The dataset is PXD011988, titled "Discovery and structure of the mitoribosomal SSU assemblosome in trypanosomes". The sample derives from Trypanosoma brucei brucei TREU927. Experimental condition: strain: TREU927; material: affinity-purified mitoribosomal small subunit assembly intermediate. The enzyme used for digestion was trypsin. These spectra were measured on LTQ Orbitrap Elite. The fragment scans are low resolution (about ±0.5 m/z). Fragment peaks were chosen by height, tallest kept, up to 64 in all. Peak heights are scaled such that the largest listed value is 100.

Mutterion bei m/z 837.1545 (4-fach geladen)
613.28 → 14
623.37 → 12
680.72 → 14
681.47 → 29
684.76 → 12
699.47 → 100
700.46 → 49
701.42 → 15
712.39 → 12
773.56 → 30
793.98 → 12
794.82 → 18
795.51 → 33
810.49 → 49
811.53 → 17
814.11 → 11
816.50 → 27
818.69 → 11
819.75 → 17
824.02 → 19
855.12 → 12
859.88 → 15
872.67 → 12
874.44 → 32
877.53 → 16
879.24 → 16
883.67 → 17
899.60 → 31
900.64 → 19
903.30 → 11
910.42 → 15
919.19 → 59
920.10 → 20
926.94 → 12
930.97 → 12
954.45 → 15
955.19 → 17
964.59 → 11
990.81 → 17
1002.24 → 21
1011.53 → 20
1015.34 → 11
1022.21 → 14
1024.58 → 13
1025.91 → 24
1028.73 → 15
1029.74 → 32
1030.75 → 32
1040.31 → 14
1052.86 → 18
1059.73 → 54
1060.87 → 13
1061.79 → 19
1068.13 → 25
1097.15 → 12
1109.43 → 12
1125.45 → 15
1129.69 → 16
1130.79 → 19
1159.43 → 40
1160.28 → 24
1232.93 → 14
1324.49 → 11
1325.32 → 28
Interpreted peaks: nothing assigned
Call: unassigned